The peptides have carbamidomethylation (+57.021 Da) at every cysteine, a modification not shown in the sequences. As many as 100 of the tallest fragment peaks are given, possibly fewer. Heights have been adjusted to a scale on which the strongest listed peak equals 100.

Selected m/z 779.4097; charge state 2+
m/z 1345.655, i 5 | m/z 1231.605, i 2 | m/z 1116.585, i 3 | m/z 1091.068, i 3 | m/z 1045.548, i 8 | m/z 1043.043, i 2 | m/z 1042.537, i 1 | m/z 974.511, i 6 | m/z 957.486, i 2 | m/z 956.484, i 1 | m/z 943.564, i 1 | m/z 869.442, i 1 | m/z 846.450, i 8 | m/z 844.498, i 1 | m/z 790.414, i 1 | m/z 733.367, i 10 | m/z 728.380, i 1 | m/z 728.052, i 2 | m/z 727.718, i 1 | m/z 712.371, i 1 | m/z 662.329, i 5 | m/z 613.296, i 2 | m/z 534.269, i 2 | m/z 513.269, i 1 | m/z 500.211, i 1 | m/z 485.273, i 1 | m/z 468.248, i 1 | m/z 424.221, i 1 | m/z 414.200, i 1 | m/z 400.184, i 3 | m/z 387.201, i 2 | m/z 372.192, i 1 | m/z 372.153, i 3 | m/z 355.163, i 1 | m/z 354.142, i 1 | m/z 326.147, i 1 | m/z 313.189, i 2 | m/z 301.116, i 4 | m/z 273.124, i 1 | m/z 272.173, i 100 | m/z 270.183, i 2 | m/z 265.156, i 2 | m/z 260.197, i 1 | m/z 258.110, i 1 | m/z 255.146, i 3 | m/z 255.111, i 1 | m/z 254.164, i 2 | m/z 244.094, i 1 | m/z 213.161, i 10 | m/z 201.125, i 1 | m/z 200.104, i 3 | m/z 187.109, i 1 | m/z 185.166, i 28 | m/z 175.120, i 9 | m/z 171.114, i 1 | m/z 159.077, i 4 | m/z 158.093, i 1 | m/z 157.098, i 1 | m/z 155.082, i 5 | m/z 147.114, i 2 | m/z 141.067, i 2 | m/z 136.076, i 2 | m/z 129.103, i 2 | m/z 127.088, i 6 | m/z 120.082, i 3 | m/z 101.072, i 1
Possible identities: {"IVGGN(deam)AAQLAQFDPR": "high, 99%"}
Calculated monoisotopic mass: 1556.7947 Da; From protein: Glycerol-3-phosphate dehydrogenase [NAD(+)], cytoplasmic (GPD1, P21695); Location: 21-35; Precursor neutral mass: 1556.805 Da
Matched peaks:
| m/z | ion |
|---|---|
| 101.07 | immonium Q |
| 120.08 | immonium F |
| 129.10 | VG-CO internal |
| 157.10 | VG internal |
| 158.09 | y1-NH3 |
| 175.12 | y1 |
| 185.17 | a2 |
| 200.10 | AQ internal |
| 213.16 | b2 |
| 244.09 | GN(deam)A internal |
| 254.16 | y2-H2O |
| 255.15 | y2-NH3 |
| 258.11 | N(deam)AA internal |
| 270.18 | b3 |
| 272.17 | y2 |
| 301.12 | GGN(deam)A internal |
| 313.19 | AQL internal |
| 387.20 | y3 |
| 424.22 | b5-H2O |
| 485.27 | a6 |
| 513.27 | b6 |
| 534.27 | y4 |
| 662.33 | y5 |
| 712.37 | b8 |
| 733.37 | y6 |
| 846.45 | y7 |
| 957.49 | y8-NH3 |
| 974.51 | y8 |
| 1045.55 | y9 |
| 1116.59 | y10 |
| 1231.61 | y11 |
| 1345.66 | y13 |

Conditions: The sample originates from Homo sapiens. Sample details: method: Q Exactive, LC-MS/MS. The enzyme used for digestion was trypsin. Fragmentation used: HCD.